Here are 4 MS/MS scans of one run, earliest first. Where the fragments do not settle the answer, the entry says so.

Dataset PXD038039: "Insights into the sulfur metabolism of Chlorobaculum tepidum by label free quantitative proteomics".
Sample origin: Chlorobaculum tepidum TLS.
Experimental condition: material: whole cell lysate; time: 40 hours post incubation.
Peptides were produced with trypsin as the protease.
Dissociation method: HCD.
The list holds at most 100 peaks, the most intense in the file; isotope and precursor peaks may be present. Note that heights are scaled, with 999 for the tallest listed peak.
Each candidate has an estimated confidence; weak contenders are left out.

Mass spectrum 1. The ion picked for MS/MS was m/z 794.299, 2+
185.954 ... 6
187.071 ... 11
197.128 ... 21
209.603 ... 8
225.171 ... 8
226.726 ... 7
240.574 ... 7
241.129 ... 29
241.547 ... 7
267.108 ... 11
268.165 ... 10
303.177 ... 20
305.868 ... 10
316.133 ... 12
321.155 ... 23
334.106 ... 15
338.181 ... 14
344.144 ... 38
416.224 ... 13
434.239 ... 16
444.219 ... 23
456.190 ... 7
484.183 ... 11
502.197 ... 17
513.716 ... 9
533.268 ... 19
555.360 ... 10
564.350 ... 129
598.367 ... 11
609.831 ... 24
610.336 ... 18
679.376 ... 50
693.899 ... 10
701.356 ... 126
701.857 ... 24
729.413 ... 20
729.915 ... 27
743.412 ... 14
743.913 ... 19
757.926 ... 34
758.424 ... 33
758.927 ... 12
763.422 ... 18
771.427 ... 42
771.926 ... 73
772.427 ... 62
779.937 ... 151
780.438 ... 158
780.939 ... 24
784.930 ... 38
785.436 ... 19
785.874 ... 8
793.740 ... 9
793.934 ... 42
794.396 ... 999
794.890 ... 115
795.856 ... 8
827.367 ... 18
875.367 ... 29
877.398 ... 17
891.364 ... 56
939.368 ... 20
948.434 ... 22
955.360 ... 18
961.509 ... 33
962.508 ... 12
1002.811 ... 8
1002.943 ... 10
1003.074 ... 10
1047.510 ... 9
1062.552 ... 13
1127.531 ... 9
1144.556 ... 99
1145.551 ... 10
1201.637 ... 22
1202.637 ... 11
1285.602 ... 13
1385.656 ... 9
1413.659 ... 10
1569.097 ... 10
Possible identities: not identified

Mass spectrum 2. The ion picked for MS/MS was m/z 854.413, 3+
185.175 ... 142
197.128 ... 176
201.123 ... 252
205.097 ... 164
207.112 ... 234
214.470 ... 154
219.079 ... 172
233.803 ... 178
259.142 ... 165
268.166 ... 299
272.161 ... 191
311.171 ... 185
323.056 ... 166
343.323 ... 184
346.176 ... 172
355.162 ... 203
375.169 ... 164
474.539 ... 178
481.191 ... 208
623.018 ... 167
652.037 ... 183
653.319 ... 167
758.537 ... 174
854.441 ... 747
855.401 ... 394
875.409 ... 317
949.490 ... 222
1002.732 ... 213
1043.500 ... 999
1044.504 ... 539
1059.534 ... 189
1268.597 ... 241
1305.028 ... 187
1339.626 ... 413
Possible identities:
1) FGVSAAPAVMAGAVM[Oxidation]AAPAGEAAAAEEK [0.40]
2) FGVSAAPAVM[Oxidation]AGAVMAAPAGEAAAAEEK [0.15]
The doubt is over which residue is modified.
Peak annotations, taking the likeliest candidate: 875.409 -> y9 | 1043.500 -> y11 | 205.097 -> b2 | 1059.534 -> b12 | 268.166 -> internal-PAV | 311.171 -> internal-AAPA | 355.162 -> internal-PAGE | 375.169 -> internal-GAVM[Oxidation] | 1044.504 -> y11 M+1

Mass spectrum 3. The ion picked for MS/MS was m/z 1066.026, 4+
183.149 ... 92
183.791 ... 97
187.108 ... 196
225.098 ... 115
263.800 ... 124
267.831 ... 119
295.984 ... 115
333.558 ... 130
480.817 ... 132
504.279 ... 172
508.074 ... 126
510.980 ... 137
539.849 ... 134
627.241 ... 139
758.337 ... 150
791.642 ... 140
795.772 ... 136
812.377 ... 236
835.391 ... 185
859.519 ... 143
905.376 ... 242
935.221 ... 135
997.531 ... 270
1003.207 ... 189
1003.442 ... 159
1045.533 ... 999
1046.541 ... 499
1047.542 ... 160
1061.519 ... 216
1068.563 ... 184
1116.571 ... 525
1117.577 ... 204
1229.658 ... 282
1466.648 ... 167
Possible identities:
1) TTDVTGSVTLPEGVEM[Oxidation]VM[Oxidation]PGDNLSIDVELIAPIAMEESLR [0.60]
Peak annotations: 504.279 -> y4 | 835.391 -> y7 | 1045.533 -> y9 | 1116.571 -> y10 | 1229.658 -> y11 | 1061.519 -> prec-H2O(4+) | 1046.541 -> y9 M+1 | 1047.542 -> y9 M+2 | 1117.577 -> y10 M+1

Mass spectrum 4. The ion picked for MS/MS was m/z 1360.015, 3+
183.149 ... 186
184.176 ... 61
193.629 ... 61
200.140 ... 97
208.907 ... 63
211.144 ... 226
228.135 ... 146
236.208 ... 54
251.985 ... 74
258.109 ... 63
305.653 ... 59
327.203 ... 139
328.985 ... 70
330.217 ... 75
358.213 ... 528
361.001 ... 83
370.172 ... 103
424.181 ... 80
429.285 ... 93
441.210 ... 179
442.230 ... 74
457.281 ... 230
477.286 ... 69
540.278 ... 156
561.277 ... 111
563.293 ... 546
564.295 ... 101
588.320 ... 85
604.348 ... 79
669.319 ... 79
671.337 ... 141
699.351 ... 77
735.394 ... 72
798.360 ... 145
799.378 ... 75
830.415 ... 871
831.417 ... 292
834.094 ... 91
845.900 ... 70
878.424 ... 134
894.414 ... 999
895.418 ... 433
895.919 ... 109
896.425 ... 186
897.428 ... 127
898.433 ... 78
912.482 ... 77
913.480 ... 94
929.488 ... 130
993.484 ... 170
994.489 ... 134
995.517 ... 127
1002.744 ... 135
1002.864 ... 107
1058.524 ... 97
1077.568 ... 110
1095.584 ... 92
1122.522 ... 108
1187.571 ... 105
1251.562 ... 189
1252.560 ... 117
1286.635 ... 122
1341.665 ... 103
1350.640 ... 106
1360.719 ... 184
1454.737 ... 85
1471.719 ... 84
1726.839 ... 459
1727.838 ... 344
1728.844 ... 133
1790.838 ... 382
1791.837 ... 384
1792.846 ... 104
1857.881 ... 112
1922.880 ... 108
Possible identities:
1) NLVQENTLTVNDLVFPLFVMPGTNAVEEVPSM[Oxidation]PGSFR [0.90]
Molecular formula: C182H285N45O57S2; Protein: Delta-aminolevulinic acid dehydratase (hemB, Q8KCJ0); Order not fixed by the main ion series: N1-L2, Q4-L8, T9-D12, V14-M20, P21-A25, P30-M32, P33-R37
Peak annotations: 563.293 -> y5 | 894.414 -> y8 | 993.484 -> y9 | 1122.522 -> y10 | 1251.562 -> y11 | 1350.640 -> y12 | 1790.838 -> y17 | 228.135 -> b2 | 327.203 -> b3 | 912.482 -> b8 | 1341.665 -> b12 | 1454.737 -> b13 | 830.415 -> y8-CH4SO | 929.488 -> y9-CH4SO | 1058.524 -> y10-CH4SO | 1187.571 -> y11-CH4SO | 1286.635 -> y12-CH4SO | 1471.719 -> y14-CH4SO | 1726.839 -> y17-CH4SO | 1857.881 -> y18-CH4SO | 995.517 -> b9-H2O | 200.140 -> a2 | 358.213 -> internal-FPL | 370.172 -> internal-PGTN | 441.210 -> internal-PGTNA | 442.230 -> internal-VNDL | 457.281 -> internal-LVFP | 540.278 -> internal-PGTNAV | 588.320 -> internal-PLFVM | 564.295 -> y5 M+1 | 831.417 -> y8-CH4SO M+1 | 895.418 -> y8 M+1 | 896.425 -> y8 M+2 | 897.428 -> y8 M+3 | 994.489 -> y9 M+1 | 1252.560 -> y11 M+1 | 1727.838 -> y17-CH4SO M+1 | 1728.844 -> y17-CH4SO M+2 | 1791.837 -> y17 M+1 | 1792.846 -> y17 M+2